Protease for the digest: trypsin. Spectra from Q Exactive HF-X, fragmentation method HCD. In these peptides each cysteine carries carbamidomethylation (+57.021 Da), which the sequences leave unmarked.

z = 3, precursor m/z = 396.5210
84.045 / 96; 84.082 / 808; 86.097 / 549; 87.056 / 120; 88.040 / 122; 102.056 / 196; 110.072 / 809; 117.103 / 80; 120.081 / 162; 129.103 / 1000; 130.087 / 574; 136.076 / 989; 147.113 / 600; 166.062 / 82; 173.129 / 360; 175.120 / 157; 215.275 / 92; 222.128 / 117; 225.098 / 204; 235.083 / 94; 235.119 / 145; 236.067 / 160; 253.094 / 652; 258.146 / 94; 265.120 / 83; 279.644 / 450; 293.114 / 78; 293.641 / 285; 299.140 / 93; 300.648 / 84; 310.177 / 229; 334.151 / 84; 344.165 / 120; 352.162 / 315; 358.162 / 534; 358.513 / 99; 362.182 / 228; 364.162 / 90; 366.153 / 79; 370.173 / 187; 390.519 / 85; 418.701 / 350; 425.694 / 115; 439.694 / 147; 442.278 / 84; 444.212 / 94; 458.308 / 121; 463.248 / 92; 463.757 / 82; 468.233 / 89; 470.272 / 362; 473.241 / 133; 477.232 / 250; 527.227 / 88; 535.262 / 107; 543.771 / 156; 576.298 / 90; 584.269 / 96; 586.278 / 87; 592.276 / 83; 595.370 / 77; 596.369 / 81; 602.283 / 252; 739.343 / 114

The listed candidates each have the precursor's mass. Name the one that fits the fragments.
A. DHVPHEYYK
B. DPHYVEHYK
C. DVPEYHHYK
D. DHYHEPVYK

A, which is DHVPHEYYK. Per candidate, the matched b and y ions number 14 for A, 3 for B, 3 for C and 5 for D.

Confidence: firm
Fragment ions: 147.11 is y1 +K, 310.18 is y2 +Y, 473.24 is y3 +Y, 602.28 is y4 +E, 739.34 is y5 +H, 370.17 is y5++, 418.70 is y6++ +P, 468.23 is y7++ +V, 253.09 is b2 +DH, 352.16 is b3 +V, 586.28 is b5 +PH, 293.64 is b5++, 358.16 is b6++ +E, 439.69 is b7++ +Y, 129.10 is y1-H2O, 130.09 is y1-NH3, 584.27 is y4-H2O, 235.08 is b2-H2O, 334.15 is b3-H2O, 88.04 is a1, 225.10 is a2, 390.52 is precursor-H2O+++, 235.12 is internal-PH, 265.12 is internal-EY-CO, 293.11 is internal-EY, 364.16 is internal-PHE, 527.23 is internal-PHEY, 84.05 is Imm-E-H2O, 84.08 is Imm-K-NH3, 102.06 is Imm-E, 110.07 is Imm-H, 136.08 is Imm-Y